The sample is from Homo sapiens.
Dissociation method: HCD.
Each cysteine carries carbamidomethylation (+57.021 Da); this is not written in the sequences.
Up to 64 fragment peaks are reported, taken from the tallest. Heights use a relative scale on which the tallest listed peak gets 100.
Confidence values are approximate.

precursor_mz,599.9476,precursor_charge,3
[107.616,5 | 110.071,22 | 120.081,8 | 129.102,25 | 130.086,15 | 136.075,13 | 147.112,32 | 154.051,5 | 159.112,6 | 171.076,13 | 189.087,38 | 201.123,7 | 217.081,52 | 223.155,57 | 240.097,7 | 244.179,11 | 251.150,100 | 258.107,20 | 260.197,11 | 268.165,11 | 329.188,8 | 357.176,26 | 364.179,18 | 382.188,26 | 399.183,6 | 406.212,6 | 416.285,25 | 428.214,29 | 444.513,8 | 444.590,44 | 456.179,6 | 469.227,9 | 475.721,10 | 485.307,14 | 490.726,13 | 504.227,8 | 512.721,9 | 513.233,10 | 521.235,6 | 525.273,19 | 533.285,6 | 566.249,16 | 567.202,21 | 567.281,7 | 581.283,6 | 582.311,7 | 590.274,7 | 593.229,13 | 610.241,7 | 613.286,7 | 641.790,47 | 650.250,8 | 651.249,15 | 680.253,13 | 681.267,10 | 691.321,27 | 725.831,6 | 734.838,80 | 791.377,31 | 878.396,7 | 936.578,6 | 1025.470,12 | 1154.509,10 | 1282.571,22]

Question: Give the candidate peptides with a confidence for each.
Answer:
- SEISVGAEFNKDDCVK (confidence 99%)

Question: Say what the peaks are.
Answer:
y1: 147.112
y3: 406.212
y4: 521.235
y7: 878.396
y8: 1025.470
y8^2: 513.233
y9: 1154.509
y10^2: 613.286
y11: 1282.571
y11^2: 641.790
y12^2: 691.321
y13^2: 734.838
y14^2: 791.377
b2: 217.081
y1-H2O: 129.102
y1-NH3: 130.086
y8-H2O^2: 504.227
y13-H2O^2: 725.831
b4-H2O: 399.183
a2: 189.087
internal GAE-H2O: 240.097
internal GAE: 258.107
internal VGAE: 357.176
imm F: 120.081

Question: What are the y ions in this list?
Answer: y1, y3, y4, y7, y8, y9, y10, y11, y12, y13 and y14.

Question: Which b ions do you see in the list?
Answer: b2.

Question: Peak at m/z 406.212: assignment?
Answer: The peak at m/z 406.212 is assigned to y3, which represents the last 3 residues (CVK), charge 1+.

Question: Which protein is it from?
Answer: Complement component C9 (C9, P02748), residues 392 to 407.